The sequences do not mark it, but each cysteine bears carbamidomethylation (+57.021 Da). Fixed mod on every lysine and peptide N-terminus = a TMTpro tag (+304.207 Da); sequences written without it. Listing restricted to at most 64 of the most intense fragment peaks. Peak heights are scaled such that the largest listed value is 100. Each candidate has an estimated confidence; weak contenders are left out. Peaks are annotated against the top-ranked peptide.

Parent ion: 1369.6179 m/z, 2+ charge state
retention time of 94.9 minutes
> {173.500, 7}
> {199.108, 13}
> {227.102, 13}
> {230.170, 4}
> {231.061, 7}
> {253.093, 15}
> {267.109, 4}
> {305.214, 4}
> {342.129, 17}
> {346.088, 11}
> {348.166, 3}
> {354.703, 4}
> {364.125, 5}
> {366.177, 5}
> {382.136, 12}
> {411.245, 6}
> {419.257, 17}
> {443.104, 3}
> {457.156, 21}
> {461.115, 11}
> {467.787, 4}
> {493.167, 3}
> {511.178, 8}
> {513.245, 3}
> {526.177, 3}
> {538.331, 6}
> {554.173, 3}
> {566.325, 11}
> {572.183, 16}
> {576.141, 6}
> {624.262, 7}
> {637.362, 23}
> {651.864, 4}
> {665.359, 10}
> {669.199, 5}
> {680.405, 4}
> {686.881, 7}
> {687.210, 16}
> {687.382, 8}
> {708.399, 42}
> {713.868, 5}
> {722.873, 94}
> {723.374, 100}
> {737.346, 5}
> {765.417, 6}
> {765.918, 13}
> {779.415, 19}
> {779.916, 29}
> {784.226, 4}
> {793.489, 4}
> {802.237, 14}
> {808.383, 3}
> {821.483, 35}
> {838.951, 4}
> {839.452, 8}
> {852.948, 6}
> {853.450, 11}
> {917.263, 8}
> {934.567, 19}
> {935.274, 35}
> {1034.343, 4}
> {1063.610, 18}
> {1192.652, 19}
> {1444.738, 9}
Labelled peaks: y8 at 935.274 | y9 +V at 1034.343 | b1 +N at 419.257 | b2 +F at 566.325 | b3 +A at 637.362 | b4 +A at 708.399 | b5 +L at 821.483 | b6 +L at 934.567 | b7 +E at 1063.610 | b8 +E at 1192.652 | b10 +HD at 1444.738 | b10^2+ at 722.873 | b11^2+ +I at 779.415 | b12^2+ +F at 852.948 | y2-H2O at 231.061 | y3-H2O at 346.088 | y4-H2O at 461.115 | y5-H2O at 576.141 | y8-H2O at 917.263 | b10-H2O^2+ at 713.868 | a2 at 538.331 | a4 at 680.405 | a5 at 793.489 | int PE-CO at 199.108 | int PE at 227.102 | int HD at 253.093 | int EH at 267.109 | int PED at 342.129 | int EHD-H2O at 364.125 | int HDI at 366.177 | int EHD at 382.136 | int PEDD at 457.156 | int EEHD at 511.178 | int HDIF at 513.245 | int PEDDD at 572.183 | int PEDDDD at 687.210 | whole tag at 305.214 | b10^2+ iso1 at 723.374 | b11^2+ iso1 at 779.916 | b12^2+ iso1 at 853.450
ID: NFAALLEEHDIFVPEDDDDDD, 0.99
Molecular formula: C113[13C]7H173N25[15N]2O46
Calculated monoisotopic mass: 2737.2204 Da
Precursor mass error: +0.3 ppm
Matched intensity: 83%
Bonds covered: 12 of 20
Precursor neutral mass: 2737.221 Da

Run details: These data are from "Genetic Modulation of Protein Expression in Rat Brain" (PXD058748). Source species: Rattus norvegicus. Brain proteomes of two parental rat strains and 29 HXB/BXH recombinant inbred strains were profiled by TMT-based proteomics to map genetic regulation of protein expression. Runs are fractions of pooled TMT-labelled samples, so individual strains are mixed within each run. The proteins had been digested by trypsin. Recorded with HCD fragmentation (instrument: Orbitrap Fusion).